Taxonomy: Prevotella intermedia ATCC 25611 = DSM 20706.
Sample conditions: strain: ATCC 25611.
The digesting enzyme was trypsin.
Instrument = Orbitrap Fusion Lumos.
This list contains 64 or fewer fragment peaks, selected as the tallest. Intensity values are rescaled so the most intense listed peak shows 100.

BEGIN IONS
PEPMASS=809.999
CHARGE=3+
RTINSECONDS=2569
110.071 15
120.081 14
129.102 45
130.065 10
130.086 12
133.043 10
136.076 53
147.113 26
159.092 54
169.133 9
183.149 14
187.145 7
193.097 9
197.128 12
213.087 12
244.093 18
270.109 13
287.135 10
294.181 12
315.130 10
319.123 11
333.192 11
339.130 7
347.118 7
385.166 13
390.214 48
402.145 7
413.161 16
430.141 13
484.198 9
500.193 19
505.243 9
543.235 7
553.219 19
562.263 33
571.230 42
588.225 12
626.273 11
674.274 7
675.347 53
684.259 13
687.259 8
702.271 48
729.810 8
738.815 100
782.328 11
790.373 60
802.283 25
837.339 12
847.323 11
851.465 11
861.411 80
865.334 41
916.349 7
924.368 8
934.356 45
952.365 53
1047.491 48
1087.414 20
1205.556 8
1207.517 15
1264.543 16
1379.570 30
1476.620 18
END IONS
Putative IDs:
1) SMGHSAMYSPN[Deamidated]GC[Carbamidomethyl]WADLGDGWK (0.99)
Mods: deamidation on N11 and carbamidomethylation on C13
Chemical formula: C104H146N28O34S3
Bond coverage: 18 of 21
Precursor neutral mass: 2426.975 Da
Order not fixed by the main ion series: S1-H4
Assignments: immonium H = 110.07 | y1-H2O = 129.10 | y1-NH3 = 130.09 | immonium C(cam) = 133.04 | immonium Y = 136.08 | y1 = 147.11 | immonium W = 159.09 | PN[Deamidated] internal = 213.09 | PN[Deamidated]G internal = 270.11 | C[Carbamidomethyl]W-CO internal = 319.12 | y2 = 333.19 | C[Carbamidomethyl]W internal = 347.12 | a4 = 385.17 | y3 = 390.21 | b4 = 413.16 | PN[Deamidated]GC[Carbamidomethyl] internal = 430.14 | b5 = 500.19 | y4 = 505.24 | a6 = 543.24 | b6-H2O = 553.22 | y5 = 562.26 | b6 = 571.23 | a7 = 674.27 | y6 = 675.35 | b7-H2O = 684.26 | PN[Deamidated]GC[Carbamidomethyl]WA internal = 687.26 | b7 = 702.27 | y13-H2O^2 = 729.81 | y13^2 = 738.82 | y14^2 = 782.33 | y7 = 790.37 | a8 = 837.34 | b8-H2O = 847.32 | y8 = 861.41 | b8 = 865.33 | a9 = 924.37 | b9-H2O = 934.36 | b9 = 952.37 | y9 = 1047.49 | y10 = 1207.52 | y11 = 1264.54 | y12 = 1379.57 | y13 = 1476.62